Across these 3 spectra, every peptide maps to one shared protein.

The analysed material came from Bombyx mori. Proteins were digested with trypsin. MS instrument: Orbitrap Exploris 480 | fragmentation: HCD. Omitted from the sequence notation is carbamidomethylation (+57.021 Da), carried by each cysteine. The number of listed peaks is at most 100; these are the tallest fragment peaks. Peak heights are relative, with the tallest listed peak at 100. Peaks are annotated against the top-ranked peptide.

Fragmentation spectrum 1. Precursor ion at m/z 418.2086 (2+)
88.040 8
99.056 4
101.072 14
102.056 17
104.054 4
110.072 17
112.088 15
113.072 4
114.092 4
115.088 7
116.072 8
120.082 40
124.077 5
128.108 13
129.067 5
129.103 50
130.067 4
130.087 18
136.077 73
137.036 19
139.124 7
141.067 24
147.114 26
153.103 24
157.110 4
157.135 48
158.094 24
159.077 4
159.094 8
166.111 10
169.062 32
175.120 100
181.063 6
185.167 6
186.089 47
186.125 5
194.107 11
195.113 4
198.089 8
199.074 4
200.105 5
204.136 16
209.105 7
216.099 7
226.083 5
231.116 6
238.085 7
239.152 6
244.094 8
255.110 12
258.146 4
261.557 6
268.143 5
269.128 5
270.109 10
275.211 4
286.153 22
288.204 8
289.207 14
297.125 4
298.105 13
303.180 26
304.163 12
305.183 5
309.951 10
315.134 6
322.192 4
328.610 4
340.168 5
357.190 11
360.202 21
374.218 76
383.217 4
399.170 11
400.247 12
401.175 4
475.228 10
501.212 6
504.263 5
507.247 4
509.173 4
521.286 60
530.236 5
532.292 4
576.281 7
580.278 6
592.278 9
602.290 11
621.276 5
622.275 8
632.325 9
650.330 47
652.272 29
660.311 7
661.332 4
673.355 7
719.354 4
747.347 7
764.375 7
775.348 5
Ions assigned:
- y1 +R, 175.120
- y2 +Q, 303.180
- y3 +A, 374.218
- y4 +F, 521.286
- y5 +E, 650.330
- y6 +N, 764.375
- b2 +AN, 186.089
- b3 +E, 315.134
- y1-H2O, 157.110
- y2-NH3, 286.153
- y3-NH3, 357.190
- y4-NH3, 504.263
- y5-H2O, 632.325
- y6-NH3, 747.347
- b2-NH3, 169.062
- b3-H2O, 297.125
- b3-NH3, 298.105
- a2, 158.094
- imm Q, 101.072
- imm E, 102.056
- imm R-NH3, 112.088
- imm F, 120.082
Rank 1: ANEFAQR
Estimated confidence: 0.99

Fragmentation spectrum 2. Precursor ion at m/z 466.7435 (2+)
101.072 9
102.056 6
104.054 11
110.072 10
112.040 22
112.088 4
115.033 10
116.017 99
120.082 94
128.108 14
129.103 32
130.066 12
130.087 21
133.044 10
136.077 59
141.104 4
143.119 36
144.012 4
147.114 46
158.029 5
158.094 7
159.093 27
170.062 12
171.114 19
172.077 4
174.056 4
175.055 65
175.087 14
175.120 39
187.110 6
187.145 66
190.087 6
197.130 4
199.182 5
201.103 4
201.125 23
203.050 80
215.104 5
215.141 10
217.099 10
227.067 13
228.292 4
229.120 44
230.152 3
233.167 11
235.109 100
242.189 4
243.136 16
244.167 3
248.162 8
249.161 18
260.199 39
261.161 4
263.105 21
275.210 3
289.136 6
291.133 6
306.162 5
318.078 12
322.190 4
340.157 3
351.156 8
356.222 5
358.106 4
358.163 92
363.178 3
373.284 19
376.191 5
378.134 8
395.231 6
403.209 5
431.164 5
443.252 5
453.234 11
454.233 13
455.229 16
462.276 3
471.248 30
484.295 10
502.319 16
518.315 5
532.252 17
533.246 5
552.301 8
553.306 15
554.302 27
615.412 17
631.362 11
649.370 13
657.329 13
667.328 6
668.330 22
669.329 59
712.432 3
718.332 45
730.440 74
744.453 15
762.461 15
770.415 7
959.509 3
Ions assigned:
- y1 +K, 147.114
- y2 +L, 260.199
- y3 +I, 373.284
- y5 +LE, 615.412
- y6 +D, 730.440
- b1 +[Acetyl]-C, 203.050
- b2 +D, 318.078
- b3 +L, 431.164
- y1-H2O, 129.103
- y1-NH3, 130.087
- y2-H2O, 242.189
- y6-H2O, 712.432
- a1, 175.055
- internal LEI, 356.222
- internal DLE, 358.163
- internal DLEI, 471.248
- imm E, 102.056
- imm C(cam), 133.044
Rank 1: [Acetyl]-CDLEILK
Estimated confidence: 0.99
Looks chimeric with: DFDVFMR [z=2] - y1 175.120, b2 263.105, y2 306.162, b3 378.134, y3 453.234, y4 552.301, y5 667.328

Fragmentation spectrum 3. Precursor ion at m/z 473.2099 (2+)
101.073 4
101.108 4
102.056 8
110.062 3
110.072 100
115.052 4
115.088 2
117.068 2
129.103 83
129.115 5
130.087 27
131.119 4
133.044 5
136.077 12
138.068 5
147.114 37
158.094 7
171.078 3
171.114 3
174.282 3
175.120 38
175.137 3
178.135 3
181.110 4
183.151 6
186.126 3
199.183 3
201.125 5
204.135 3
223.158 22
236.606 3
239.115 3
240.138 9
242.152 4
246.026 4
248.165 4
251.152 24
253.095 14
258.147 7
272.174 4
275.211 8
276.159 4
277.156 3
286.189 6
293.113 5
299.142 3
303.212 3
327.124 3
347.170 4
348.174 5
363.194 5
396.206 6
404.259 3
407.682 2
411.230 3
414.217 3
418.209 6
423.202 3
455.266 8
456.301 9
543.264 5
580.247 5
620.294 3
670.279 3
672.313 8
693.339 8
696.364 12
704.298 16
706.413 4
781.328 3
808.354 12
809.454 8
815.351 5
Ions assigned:
- y1 +K, 147.114
- y2 +E, 276.159
- y3 +S, 363.194
- y5 +GC, 580.247
- y6 +L, 693.339
- y6++, 347.170
- y7 +D, 808.354
- b2 +HD, 253.095
- b4 +LG, 423.202
- b6 +CS, 670.279
- y1-H2O, 129.103
- y1-NH3, 130.087
- y2-H2O, 258.147
- b3-H2O, 348.174
- imm K, 101.108
- imm E, 102.056
- imm H, 110.072
- imm C(cam), 133.044
Rank 1: HDLGCSEK
Estimated confidence: 0.99

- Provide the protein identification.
  Uncharacterized protein (A0A8R2R7P3).

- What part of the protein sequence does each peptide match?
  CDLEILK (2-8), HDLGCSEK (267-274), ANEFAQR (421-427).

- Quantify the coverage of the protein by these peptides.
  4% (22 of 524 residues).